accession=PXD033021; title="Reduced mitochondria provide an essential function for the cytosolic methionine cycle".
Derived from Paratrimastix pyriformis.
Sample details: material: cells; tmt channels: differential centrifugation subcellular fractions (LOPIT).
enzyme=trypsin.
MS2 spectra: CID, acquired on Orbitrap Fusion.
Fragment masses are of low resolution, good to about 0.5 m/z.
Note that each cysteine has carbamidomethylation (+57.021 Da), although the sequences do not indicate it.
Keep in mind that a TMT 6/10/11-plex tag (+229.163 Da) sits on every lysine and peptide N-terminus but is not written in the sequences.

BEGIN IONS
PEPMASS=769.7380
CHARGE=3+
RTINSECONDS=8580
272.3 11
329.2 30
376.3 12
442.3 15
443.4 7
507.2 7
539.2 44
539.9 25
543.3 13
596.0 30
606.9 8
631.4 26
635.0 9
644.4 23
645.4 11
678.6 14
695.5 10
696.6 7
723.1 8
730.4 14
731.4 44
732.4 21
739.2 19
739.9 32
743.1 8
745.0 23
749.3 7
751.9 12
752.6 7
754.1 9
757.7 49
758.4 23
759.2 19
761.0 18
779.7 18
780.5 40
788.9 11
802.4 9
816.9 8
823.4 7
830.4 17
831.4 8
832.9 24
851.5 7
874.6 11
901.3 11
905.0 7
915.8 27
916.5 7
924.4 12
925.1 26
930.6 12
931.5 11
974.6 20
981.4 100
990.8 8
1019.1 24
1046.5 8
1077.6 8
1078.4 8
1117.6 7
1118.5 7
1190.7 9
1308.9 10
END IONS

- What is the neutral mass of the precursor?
  2306.192 Da. Working: subtract the proton mass 1.00728 from the m/z, then multiply by 3.

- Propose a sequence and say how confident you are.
  - NINACQFLADTVSTTLGPR [secure, 99%]

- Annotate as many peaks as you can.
  y(3) = 329.2 | y(4) = 442.3 | y(5) = 543.3 | y(6) = 644.4 | y(7) = 731.4 | y(8) = 830.4 | y(10) = 1046.5 | y(11) = 1117.6 | b(5) = 802.4 | b(6) = 930.6 | b(7) = 1077.6 | b(7) 2+ = 539.2 | b(8) = 1190.7 | b(9) 2+ = 631.4 | b(12) 2+ = 788.9 | y(12)-H2O 2+ = 606.9 | b(11)-H2O 2+ = 730.4 | b(13)-H2O 2+ = 823.4 | y(2) or y(5) 2+ = 272.3 | y(6) 13C = 645.4 | y(7) 13C = 732.4 | y(8) 13C = 831.4

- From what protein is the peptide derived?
  T-complex protein 1 subunit eta (PAPYR_10108, A0ABQ8U6R9), residues 3 to 21.